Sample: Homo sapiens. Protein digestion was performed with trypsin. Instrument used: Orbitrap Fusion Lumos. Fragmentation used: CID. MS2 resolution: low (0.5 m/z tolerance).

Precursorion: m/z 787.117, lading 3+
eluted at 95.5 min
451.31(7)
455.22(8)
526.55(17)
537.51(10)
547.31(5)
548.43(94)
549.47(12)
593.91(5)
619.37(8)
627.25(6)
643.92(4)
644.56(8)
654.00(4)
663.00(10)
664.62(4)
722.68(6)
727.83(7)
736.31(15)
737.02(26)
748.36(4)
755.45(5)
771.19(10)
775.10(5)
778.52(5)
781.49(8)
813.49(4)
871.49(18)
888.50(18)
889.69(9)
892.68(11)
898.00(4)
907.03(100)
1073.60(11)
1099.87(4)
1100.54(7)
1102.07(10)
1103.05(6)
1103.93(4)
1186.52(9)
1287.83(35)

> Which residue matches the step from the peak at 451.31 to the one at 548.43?
Taking the difference yields 97.12, in agreement with proline (P), residue mass 97.05.

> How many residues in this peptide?
Number of residues: 12.

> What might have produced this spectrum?
#1 [TMTpro]-K[TMTpro]WENGTFPGWPK[TMTpro] [0.99]

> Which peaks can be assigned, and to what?
548.43 -> y2, 871.49 -> y5-NH3, 888.50 -> y5, 736.31 -> b7++, 549.47 -> y2 isotope, 663.00 -> b6++, 889.69 -> y5 isotope, 451.31 -> y1, 813.49 -> b9++

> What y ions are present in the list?
y1, y2 and y5.

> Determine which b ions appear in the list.
b6, b7 and b9.

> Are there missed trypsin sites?
n = 1; after K1.

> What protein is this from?
Splicing factor 3A subunit 3 (SF3A3, Q12874), residues 220 to 231.